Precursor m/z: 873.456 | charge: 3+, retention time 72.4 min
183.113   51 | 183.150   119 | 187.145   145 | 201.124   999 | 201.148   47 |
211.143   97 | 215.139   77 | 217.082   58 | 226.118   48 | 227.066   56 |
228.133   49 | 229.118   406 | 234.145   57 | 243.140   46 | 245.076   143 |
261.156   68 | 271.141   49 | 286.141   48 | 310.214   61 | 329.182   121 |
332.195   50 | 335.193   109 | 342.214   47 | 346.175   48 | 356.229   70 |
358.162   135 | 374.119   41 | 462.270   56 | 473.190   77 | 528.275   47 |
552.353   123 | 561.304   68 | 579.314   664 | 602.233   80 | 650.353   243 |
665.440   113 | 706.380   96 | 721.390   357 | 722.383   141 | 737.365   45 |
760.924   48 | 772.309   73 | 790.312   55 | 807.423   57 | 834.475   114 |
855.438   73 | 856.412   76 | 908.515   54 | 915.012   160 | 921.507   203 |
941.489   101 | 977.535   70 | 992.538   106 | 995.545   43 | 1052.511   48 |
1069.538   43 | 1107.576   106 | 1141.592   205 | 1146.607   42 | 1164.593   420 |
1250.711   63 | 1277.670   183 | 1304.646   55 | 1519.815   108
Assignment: DLEDESTPIVK(+114.04)LGDASIAAPFTSK
Confidence in the match: strong, 90%
Other possibilities: none
Modifications: a diglycine remnant of ubiquitin on K11
Elemental formula: C114H184N28O42
Explained intensity: 73%
Backbone bonds with an ion: 17 of 23
Source protein: Endoplasmic reticulum transmembrane helix translocase (ATP13A1, Q9HD20)
Residues: 940-963
Protein's organism: Homo sapiens
Neutral mass: 2617.346 Da
Order taken from the database: D1-L2, S6-T7, P8-V10, P20-F21, S23-K24
Peak annotations:
| m/z | ion |
|---|---|
| 183.150 | internal PI-CO |
| 201.124 | a2 |
| 211.143 | internal PI |
| 217.082 | internal ES |
| 227.066 | internal ED-H2O |
| 229.118 | b2 |
| 234.145 | y2 |
| 245.076 | internal ED |
| 286.141 | internal STP |
| 310.214 | internal PIV |
| 335.193 | y3 |
| 342.214 | internal VK(+114.04) |
| 346.175 | internal PFT |
| 356.229 | internal K(+114.04)L |
| 358.162 | b3 |
| 374.119 | internal EDE |
| 473.190 | b4 |
| 528.275 | internal K(+114.04)LGD |
| 552.353 | internal PIVK(+114.04) |
| 561.304 | y5-H2O |
| 579.314 | y5 |
| 602.233 | b5 |
| 650.353 | y6 |
| 665.440 | internal PIVK(+114.04)L |
| 721.390 | y7 |
| 790.312 | b7 |
| 834.475 | y8 |
| 915.012 | y17²⁺ |
| 921.507 | y9 |
| 992.538 | y10 |
| 1107.576 | y11 |
| 1164.593 | y12 |
| 1277.670 | y13 |
| 1519.815 | y14 |

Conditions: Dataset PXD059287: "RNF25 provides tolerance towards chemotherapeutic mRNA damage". Organism of origin: Homo sapiens. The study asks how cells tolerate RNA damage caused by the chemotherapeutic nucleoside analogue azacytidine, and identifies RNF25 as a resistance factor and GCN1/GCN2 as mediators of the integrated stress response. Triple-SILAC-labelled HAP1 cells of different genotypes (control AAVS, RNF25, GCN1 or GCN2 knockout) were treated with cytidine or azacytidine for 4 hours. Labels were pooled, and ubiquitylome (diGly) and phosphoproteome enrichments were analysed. Conditions of this sample: strain: HAP1; material: cells; dose: 5 µM; time: 4 hours; extract: diGly (ubiquitin remnant) peptide enrichment. Digested with trypsin. Instrument: Q Exactive Plus (fragmentation by HCD).